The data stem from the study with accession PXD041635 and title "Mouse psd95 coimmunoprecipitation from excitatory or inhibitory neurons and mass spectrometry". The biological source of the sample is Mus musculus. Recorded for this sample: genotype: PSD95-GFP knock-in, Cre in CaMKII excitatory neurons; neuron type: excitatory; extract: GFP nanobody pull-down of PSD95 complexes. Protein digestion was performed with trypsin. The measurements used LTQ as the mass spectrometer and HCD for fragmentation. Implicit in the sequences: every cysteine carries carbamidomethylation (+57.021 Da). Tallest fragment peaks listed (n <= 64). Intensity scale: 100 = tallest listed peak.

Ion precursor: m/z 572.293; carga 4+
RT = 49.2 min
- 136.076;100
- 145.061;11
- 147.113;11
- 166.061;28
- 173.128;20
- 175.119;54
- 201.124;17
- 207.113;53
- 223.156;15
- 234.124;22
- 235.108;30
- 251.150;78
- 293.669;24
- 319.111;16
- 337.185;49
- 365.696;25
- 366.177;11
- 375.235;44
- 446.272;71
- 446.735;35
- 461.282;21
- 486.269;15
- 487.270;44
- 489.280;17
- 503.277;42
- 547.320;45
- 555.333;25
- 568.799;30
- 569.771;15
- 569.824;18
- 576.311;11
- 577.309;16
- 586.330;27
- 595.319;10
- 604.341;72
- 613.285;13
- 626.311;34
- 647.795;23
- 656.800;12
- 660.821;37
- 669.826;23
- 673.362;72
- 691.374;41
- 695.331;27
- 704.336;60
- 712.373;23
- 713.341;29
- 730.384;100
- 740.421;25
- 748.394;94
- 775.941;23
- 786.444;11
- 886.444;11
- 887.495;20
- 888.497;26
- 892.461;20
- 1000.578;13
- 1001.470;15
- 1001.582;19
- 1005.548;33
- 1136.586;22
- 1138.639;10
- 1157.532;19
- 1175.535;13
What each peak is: int. GS at 145.06, int. SL-CO at 173.13, y1 at 175.12, int. SL at 201.12, a2 at 223.16, b2 at 251.15, y6-H2O²⁺ at 293.67, y7-H2O²⁺ at 337.19, y8-H2O²⁺ at 365.70, b3 at 366.18, y3 at 375.24, y4 at 446.27, b7²⁺ at 446.74, b8²⁺ at 503.28, y5 at 547.32, b9²⁺ at 568.80, y6-H2O at 586.33, y6 at 604.34, b10²⁺ at 626.31, b11-H2O²⁺ at 660.82, b11²⁺ at 669.83, y7-H2O at 673.36, y7 at 691.37, b12-H2O²⁺ at 704.34, b12²⁺ at 713.34, y8-H2O at 730.38, y8 at 748.39, b7 at 892.46, b8 at 1005.55, b9 at 1136.59
Proposed peptide: IHDLREQLMN[+0.9840]SSLGSGTASLR
Confidence in the match: near certain, 98%
Modifications: deamidation on N10; Formula: C94H160N30O34S; Theoretical neutral mass: 2285.1434 Da; Matched intensity: 62%; Cleavages seen: 15 of 20; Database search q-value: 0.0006; Protein's organism: Mus musculus; Measured neutral mass: 2285.143 Da; Stretches of unproven order: I1-H2, L4-Q7, S19-L20